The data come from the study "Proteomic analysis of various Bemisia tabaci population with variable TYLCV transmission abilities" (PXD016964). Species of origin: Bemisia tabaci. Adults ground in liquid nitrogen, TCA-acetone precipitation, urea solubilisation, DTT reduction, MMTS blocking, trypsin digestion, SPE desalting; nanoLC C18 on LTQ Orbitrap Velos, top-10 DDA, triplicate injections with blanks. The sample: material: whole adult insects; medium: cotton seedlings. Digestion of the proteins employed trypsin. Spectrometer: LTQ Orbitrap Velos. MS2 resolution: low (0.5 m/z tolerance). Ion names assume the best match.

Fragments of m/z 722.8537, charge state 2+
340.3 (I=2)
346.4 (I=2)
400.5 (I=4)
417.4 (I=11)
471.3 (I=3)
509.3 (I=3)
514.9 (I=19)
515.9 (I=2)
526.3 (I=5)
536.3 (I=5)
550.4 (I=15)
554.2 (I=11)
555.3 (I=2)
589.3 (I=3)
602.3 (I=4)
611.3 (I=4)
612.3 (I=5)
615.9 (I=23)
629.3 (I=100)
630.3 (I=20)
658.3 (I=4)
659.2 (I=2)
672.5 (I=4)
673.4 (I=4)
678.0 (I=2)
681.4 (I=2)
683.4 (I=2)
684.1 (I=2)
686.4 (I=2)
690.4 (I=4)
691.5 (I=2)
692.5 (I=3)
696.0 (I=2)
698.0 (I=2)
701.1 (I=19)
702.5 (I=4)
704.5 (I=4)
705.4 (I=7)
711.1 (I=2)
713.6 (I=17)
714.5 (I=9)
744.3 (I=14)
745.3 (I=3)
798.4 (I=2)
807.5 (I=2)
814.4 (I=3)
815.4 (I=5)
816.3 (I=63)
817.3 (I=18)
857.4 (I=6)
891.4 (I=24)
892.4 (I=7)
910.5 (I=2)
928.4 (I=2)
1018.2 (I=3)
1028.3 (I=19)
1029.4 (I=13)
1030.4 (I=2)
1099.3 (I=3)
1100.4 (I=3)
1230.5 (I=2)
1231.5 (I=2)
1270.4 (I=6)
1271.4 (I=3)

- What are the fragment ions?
  629.3 y5 | 744.3 y6 | 891.4 y7 | 1099.3 y9 | 550.4 y9++ | 615.9 y10++ | 672.5 y11++ | 554.2 b5 | 701.1 b6 | 816.3 b7 | 1270.4 b11 | 611.3 y5-H2O | 612.3 y5-NH3 | 536.3 b5-H2O | 683.4 b6-H2O | 798.4 b7-H2O | 526.3 a5 | 417.4 y3 or b4 | 514.9 y8++ or b9++ | 1028.3 b9 or y8 | 713.6 parent-H2O++ | 555.3 b5 isotope | 630.3 y5 isotope | 745.3 y6 isotope | 817.3 b7 isotope | 892.4 y7 isotope | 1271.4 b11 isotope

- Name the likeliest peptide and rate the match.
  TLMAHFDPDNKR
Confidence: high

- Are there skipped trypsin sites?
  The sequence shows 1: after K11.

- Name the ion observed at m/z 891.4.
  Assignment for m/z 891.4: y7, i.e. the last 7 residues (FDPDNKR), charge 1+.

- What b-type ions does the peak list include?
  b5, b6, b7 and b11.